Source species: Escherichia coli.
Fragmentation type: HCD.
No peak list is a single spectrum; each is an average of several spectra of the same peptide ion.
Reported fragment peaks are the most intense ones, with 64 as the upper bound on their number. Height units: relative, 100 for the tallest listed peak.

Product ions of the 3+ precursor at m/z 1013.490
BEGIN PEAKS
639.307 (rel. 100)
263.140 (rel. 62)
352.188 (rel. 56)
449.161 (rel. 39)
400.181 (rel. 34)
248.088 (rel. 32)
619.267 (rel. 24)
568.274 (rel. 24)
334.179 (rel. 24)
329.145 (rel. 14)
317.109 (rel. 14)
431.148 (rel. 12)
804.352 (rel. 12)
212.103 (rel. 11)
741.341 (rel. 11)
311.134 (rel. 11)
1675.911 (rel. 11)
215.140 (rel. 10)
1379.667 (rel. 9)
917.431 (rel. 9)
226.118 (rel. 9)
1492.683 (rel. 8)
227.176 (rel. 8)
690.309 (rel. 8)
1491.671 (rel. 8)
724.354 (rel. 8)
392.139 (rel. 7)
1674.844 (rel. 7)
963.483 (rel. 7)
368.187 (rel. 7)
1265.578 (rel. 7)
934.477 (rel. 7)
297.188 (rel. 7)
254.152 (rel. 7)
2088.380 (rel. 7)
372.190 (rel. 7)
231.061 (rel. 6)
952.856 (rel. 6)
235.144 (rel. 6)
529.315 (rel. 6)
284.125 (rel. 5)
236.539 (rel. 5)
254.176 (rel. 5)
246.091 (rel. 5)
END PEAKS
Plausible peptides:
1) AAGEAPAAPQVTAEDASASLAELLNAGLGGSDN, probability 0.90
Modifications: none | Molecular formula: C126H204N36O51 | Bond coverage: 12 of 32 | Protein: DNA-directed RNA polymerase subunit beta' (rpoC, P0A8T7) | Location: 1374-1406 | Organism: Escherichia coli | Order taken from the database: A1-E4, P6-A7, P9-V11, T12-L23, G27-L28, G30-S31, D32-N33
Assigned peaks: 226.118: PQ internal; 227.176: LL internal; 231.061: y2-NH3+; 248.088: y2+; 311.134: b4-H2O+; 317.109: y3-H2O+; 329.145: b4+; 368.187: AAPQ internal; 372.190: a5+; 392.139: y4+; 400.181: b5+; 431.148: y5-H2O+; 449.161: y5+; 568.274: b7+; 619.267: y7+; 639.307: b8+; 690.309: y8+; 804.352: y9+; 917.431: y10+; 963.483: b11+